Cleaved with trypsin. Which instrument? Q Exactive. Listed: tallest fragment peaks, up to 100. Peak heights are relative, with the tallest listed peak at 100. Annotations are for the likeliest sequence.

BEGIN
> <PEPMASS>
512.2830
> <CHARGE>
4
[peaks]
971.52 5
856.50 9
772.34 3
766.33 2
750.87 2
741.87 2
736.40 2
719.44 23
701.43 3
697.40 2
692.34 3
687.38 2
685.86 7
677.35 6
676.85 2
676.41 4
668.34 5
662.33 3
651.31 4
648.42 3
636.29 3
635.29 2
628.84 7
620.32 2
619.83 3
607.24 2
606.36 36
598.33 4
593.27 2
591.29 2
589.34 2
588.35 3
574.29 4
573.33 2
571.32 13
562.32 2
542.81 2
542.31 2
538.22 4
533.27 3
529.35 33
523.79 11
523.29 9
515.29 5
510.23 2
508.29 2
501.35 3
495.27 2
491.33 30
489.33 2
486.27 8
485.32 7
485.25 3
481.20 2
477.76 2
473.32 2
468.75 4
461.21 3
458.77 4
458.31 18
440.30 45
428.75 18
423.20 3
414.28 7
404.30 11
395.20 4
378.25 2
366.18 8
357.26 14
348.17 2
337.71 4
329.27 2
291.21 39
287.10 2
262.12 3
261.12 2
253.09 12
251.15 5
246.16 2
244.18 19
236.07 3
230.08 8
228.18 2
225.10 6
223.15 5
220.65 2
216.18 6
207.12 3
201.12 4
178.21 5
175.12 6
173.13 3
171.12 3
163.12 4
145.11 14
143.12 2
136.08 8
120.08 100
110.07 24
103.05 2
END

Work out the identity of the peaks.
291.21	y1+
404.30	y2+
491.33	y3+
606.36	y4+
719.44	y5+
856.50	y6+
428.75	y6++
971.52	y7+
486.27	y7++
542.81	y8++
571.32	y9++
628.84	y10++
685.86	y11++
244.18	b1+
357.26	b2+
458.31	b3+
529.35	b4+
676.41	b5+
473.32	y3-H2O+
588.35	y4-H2O+
701.43	y5-H2O+
562.32	y9-H2O++
619.83	y10-H2O++
620.32	y10-NH3++
676.85	y11-H2O++
677.35	y11-NH3++
750.87	y12-NH3++
440.30	b3-H2O+
216.18	a1+
329.27	a2+
501.35	a4+
648.42	a5+
173.13	internal-SL-CO
201.12	internal-SL
223.15	internal-HL-CO
225.10	internal-N(deam)H-CO
230.08	internal-ND
251.15	internal-HL
253.09	internal-N(deam)H
262.12	internal-FN
287.10	internal-NDG
366.18	internal-LN(deam)H
423.20	internal-GLN(deam)H
481.20	internal-N(deam)HLD
110.07	imm H
120.08	imm F
145.11	whole tag

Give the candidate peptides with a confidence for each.
1. (itraq4)-VITAFNDGLN(deam)HLDSLK(itraq4)	confident

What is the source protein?
Hemoglobin subunit beta-1 (Hbb-b1, P02088), residues 68 to 83 (other genes whose proteins hold it: 2).